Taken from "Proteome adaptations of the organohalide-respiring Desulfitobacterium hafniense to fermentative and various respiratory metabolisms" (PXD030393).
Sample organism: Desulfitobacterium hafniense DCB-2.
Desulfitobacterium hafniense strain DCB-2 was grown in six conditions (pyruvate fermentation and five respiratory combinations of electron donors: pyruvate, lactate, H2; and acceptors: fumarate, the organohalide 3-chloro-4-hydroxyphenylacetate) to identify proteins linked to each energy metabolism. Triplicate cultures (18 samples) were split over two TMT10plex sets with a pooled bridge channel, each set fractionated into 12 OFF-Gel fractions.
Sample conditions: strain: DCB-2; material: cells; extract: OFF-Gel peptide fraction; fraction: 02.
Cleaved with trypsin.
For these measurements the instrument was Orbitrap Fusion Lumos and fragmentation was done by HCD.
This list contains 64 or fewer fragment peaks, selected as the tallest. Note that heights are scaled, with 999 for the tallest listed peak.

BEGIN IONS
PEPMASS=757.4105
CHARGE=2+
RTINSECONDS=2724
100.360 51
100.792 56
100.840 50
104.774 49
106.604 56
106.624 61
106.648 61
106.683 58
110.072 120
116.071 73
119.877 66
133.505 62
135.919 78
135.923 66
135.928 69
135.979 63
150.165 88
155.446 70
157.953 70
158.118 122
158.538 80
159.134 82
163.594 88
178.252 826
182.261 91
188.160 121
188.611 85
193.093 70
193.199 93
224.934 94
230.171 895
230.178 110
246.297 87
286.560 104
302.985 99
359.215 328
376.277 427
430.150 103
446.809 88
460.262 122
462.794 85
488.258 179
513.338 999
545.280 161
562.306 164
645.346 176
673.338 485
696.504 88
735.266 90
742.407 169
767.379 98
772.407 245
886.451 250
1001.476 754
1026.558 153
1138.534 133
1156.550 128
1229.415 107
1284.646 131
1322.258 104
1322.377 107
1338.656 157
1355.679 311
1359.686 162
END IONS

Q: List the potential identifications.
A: [TMT6plex]-EEGQVNDHK[TMT6plex]
Confidence: almost certain, 99%

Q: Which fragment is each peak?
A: 110.072: H immonium, 230.171: whole tag, 359.215: b1, 376.277: y1, 460.262: a2, 488.258: b2, 513.338: y2, 545.280: b3, 645.346: a4, 673.338: b4, 742.407: y4, 772.407: b5, 886.451: b6, 1001.476: b7, 1026.558: y7, 1138.534: b8

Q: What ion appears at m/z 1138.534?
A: The identity of the m/z 1138.534 peak is b8: the first 8 residues (EEGQVNDH), charge 1+.